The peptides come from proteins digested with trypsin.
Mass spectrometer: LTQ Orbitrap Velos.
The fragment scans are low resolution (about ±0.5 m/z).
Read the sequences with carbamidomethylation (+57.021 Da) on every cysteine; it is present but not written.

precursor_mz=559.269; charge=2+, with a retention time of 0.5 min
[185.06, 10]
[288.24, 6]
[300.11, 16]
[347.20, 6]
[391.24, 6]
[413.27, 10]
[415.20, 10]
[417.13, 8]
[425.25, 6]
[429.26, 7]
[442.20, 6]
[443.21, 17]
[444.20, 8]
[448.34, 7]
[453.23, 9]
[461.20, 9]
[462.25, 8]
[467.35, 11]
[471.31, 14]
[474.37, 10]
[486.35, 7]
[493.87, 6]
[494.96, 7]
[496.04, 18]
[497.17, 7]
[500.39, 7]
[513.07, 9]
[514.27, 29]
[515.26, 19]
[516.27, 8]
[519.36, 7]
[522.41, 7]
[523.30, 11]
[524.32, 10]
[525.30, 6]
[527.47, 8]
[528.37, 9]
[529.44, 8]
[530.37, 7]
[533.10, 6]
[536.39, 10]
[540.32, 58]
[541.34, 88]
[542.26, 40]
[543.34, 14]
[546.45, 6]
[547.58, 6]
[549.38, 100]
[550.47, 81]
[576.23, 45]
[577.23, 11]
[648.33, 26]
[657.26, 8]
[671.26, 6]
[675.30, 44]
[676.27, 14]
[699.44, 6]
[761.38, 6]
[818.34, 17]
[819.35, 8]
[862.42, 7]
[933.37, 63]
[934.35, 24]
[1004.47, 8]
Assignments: y4 = 461.20; y5 = 576.23; y6 = 675.30; y7 = 818.34; y8 = 933.37; y8^2 = 467.35; y9 = 1004.47; b2 = 185.06; b3 = 300.11; b4 = 443.21; b4-H2O = 425.25; a4 = 415.20; a5 = 514.27; y5 iso1 = 577.23; y6 iso1 = 676.27; y7 iso1 = 819.35; y8 iso1 = 934.35
Putative IDs:
1) LADE(me)VDENAK, probability 90%
Chemical formula: C46H76N12O20 | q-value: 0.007 | Neutral mass: 1116.523 Da | Residues the ladder does not order: E7-K10